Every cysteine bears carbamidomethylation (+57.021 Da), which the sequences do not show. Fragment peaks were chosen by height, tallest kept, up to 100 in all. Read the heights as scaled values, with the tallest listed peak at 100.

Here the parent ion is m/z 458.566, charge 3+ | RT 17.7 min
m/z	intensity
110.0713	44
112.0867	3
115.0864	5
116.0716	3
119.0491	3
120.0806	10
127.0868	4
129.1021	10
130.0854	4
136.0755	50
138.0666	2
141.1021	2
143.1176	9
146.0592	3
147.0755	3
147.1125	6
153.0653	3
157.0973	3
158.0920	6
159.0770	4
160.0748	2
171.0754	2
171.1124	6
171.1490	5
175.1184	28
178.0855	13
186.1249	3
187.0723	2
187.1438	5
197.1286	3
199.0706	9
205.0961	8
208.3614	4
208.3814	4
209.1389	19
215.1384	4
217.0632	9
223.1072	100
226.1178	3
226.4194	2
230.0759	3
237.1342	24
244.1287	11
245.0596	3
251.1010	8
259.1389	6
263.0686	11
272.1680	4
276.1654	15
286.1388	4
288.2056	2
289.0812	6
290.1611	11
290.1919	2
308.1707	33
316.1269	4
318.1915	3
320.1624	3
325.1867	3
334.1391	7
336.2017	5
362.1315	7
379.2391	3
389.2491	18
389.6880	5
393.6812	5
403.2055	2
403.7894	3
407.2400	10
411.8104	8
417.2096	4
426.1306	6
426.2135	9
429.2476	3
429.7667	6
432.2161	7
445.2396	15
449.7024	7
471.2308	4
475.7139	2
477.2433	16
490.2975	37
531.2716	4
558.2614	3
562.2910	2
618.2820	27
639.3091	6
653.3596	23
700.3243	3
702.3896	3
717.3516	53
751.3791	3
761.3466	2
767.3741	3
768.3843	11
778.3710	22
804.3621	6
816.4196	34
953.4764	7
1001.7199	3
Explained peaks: 175.1184 (y_1 +R); 432.2161 (y_3 +QE); 618.2820 (y_5 +GE); 717.3516 (y_6 +V); 816.4196 (y_7 +V); 953.4764 (y_8 +H); 477.2433 (y_8(2+)); 562.2910 (y_10(2+) +AV); 251.1010 (b_2 +SY); 558.2614 (b_5 +AVH); 158.0920 (y_1-NH3); 700.3243 (y_6-NH3); 320.1624 (b_6-H2O(2+)); 223.1072 (a_2); 129.1021 (internal-VG-CO); 143.1176 (internal-AV-CO); 157.0973 (internal-VG); 159.0770 (internal-GE-CO); 171.1124 (internal-AV); 187.0723 (internal-GE); 209.1389 (internal-VH-CO); 237.1342 (internal-VH); 286.1388 (internal-VGE); 308.1707 (internal-AVH); 336.2017 (internal-VHV); 407.2400 (internal-AVHV); 471.2308 (internal-YAVH); 110.0713 (imm(H)); 112.0867 (imm(R-NH3)); 136.0755 (imm(Y))
Candidates:
1) SYAVHVVGEQER (0.99)
Mods: none
Chemical formula: C59H92N18O20
Calculated mass: 1372.6735 Da
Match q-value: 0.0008
Observed mass: 1372.676 Da
Order not shown by the fragments: S1-Y2, A3-V4, G8-E9, Q10-E11

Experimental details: Proteolysis: trypsin. Instrument: Q Exactive; fragmentation: HCD.